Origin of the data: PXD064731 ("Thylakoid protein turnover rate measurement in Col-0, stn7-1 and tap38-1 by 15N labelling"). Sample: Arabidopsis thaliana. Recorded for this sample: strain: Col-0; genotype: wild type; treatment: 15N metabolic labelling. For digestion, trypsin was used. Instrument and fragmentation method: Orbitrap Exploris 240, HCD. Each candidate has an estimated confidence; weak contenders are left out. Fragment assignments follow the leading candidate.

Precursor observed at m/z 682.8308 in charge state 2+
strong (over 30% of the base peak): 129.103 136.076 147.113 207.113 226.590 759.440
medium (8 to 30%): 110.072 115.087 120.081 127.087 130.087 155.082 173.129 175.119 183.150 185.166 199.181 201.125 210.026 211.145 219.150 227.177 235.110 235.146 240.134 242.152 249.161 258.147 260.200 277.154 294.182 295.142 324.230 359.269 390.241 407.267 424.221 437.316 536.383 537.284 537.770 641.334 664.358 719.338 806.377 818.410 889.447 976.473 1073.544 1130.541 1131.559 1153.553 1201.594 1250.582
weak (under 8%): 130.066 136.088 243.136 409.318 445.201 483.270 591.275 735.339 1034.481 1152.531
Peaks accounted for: 147.11 y1, 591.28 y4, 719.34 y5, 818.41 y6, 889.45 y7, 976.47 y8, 1073.54 y9, 1130.54 y10, 1201.59 y11, 235.11 b2, 129.10 y1-H2O, 130.09 y1-NH3, 258.15 y2-H2O, 445.20 y3-NH3, 207.11 a2, 136.08 imm(Y)
Candidates, best first:
1. YAGPSAVQEWEK	0.99
Formula: C62H89N15O20
Theoretical neutral mass: 1363.6408 Da
Mass error: +4.6 ppm
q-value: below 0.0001